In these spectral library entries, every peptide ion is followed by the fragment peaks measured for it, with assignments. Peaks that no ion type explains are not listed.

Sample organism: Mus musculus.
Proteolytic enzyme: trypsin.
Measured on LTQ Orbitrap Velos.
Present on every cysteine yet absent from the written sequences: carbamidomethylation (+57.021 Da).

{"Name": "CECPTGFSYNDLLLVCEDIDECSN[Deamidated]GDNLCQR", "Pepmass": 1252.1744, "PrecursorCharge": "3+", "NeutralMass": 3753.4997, "ms2": [[120.081, 18, "imm F"], [133.043, 23, "a1"], [175.120, 30, "y1"], [260.107, 20, "internal VC"], [290.081, 44, "b2"], [303.178, 34, "y2"], [359.141, 10, "internal CPT"], [405.108, 85, "internal CED"], [450.112, 60, "b3"], [463.209, 75, "y3"], [480.173, 28, "internal SYND"], [504.177, 13, "internal VCED"], [518.191, 19, "internal CEDI"], [576.289, 19, "y4"], [648.219, 17, "b5"], [690.338, 50, "y5"], [805.357, 17, "y6"], [852.303, 68, "b7"], [862.383, 100, "y7"], [977.409, 76, "y8"], [1064.440, 73, "y9"], [1224.472, 71, "y10"], [1331.460, 29, "b11"], [1353.520, 35, "y11"], [1468.542, 87, "y12"], [1696.642, 25, "y14"]]}
Certainty: 99%